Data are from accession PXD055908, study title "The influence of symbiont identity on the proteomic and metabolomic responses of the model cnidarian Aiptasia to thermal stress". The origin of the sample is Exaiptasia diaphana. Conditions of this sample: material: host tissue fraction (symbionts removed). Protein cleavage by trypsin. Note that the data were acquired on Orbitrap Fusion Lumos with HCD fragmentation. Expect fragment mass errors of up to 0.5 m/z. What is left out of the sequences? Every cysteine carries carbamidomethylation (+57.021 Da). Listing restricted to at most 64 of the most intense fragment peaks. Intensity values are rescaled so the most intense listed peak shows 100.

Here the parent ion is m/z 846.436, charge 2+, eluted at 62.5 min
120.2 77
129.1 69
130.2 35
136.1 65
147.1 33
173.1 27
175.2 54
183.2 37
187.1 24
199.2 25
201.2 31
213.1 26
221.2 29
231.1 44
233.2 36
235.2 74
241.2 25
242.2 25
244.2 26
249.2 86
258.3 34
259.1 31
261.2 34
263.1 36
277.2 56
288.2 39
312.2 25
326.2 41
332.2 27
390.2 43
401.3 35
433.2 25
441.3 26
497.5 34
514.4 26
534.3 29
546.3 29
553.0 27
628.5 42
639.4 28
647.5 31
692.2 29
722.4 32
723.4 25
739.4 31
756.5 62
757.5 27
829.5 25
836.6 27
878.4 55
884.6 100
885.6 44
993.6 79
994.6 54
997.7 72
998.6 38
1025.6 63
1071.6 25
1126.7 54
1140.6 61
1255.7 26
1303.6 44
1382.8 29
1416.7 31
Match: DFSSEEIQQNLLIR
Confidence: high
Modified residues: none | Calculated mass: 1690.8526 Da | Matched intensity: 32% | Bonds covered: 11 of 13 | Observed mass: 1690.857 Da | Order not fixed by the main ion series: D1-F2
Annotated peaks:
y(1) +R	175.2
y(2) +I	288.2
y(3) +L	401.3
y(4) +L	514.4
y(5) +N	628.5
y(6) +Q	756.5
y(7) +Q	884.6
y(8) +I	997.7
y(9) +E	1126.7
y(10) +E	1255.7
b(2) +DF	263.1
b(3)-H2O	332.2
a(2)	235.2
Imm-F	120.2
y(6) isotope	757.5
y(7) isotope	885.6
y(8) isotope	998.6